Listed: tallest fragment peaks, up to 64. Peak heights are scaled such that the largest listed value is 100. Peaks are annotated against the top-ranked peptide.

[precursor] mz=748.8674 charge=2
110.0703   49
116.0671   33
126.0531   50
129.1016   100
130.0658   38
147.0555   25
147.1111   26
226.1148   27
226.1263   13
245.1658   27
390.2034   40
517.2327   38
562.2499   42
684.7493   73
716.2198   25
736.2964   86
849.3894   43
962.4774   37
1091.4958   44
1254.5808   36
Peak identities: 736.2964 [y6], 1091.4958 [y9], 849.3894 [y7], 562.2499 [y5], 390.2034 [y3], 517.2327 [b4-H2O], 962.4774 [y8], 1254.5808 [y10], 226.1148 [b2-NH3]
Candidate: KNYELLC[Propionamide]GDNTR - probable
Mods: propionamide on C7
Elemental formula: C62H101N19O22S
Matched intensity: 46%
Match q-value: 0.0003
From protein: Serotransferrin (TF, Q29443)
Residues: 244-255
Precursor neutral mass: 1495.720 Da
Order not shown by the fragments: K1-N2, G8-D9, N10-R12

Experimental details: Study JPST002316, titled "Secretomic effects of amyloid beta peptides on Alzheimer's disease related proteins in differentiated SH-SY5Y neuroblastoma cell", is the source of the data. Taxon: Homo sapiens. Sample conditions: strain: SH-SY5Y; material: culture medium (secretome); differentiation: retinoic acid and BDNF; dose: 100 µg/mL; medium: DMEM with 10% FBS; method: nanoLC ZenoTOF 7600 DDA. Proteins were digested with trypsin. Peptides were fragmented with HCD.